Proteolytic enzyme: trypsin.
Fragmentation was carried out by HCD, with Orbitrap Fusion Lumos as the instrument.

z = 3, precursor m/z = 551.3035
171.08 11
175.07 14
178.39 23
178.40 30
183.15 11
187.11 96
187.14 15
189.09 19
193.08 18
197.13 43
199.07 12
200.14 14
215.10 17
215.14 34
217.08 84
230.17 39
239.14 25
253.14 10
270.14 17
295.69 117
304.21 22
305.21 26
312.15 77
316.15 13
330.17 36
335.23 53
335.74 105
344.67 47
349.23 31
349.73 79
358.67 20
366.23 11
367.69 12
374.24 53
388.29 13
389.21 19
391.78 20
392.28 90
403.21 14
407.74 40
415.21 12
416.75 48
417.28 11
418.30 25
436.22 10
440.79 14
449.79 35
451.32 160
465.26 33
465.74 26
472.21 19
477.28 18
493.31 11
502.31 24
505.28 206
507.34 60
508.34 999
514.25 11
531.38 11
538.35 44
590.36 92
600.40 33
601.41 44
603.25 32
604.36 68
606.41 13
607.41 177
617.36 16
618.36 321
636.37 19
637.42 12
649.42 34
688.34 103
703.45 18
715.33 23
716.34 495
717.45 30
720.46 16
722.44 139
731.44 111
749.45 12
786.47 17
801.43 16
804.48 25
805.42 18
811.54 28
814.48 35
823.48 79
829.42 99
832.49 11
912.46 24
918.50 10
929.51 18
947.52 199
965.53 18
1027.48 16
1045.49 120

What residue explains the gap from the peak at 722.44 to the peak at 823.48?
The peaks are 101.04 apart, matching threonine (T) with residue mass 101.05.

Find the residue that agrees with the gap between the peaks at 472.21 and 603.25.
Taking the difference yields 131.04, in agreement with methionine (M), residue mass 131.04.

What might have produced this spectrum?
#1 (+304.21)-S(+79.97)MILTDVGK(+304.21) [99%]

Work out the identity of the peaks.
- y2, 508.34
- b3, 716.34
- b3-H3PO4, 618.36
- b2-H3PO4, 505.28
- b6-H3PO4, 947.52
- y3, 607.41
- y1, 451.32
- y4, 722.44
- b6, 1045.49
- b4-H3PO4, 731.44
- a3, 688.34
- b4, 829.42
- int DV-CO, 187.11
- int TD, 217.08
- y5, 823.48
- int LTD-H2O, 312.15
- int LT-H2O, 197.13
- int LTD, 330.17
- int LT, 215.14
- b2, 603.25
- cleaved tag, 305.21
- b5-H2O, 912.46
- y3++, 304.21
- int TD-CO, 189.09
- b1, 472.21
- int DV, 215.10
- a4, 801.43
- b6-H2O, 1027.48
- int LT-CO, 187.14
- int TDV, 316.15
- int TD-H2O, 199.07
- b5-H3PO4, 832.49

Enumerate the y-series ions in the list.
y1, y2, y3, y4 and y5.

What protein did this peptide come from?
Rho GTPase-activating protein 15 (ARHGAP15, Q53QZ3), residues 43 to 51.

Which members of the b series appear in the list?
b1, b2, b3, b4 and b6.

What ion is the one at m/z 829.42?
The ion observed at m/z 829.42 is b4. It represents the first 4 residues (SMIL), charge 1+.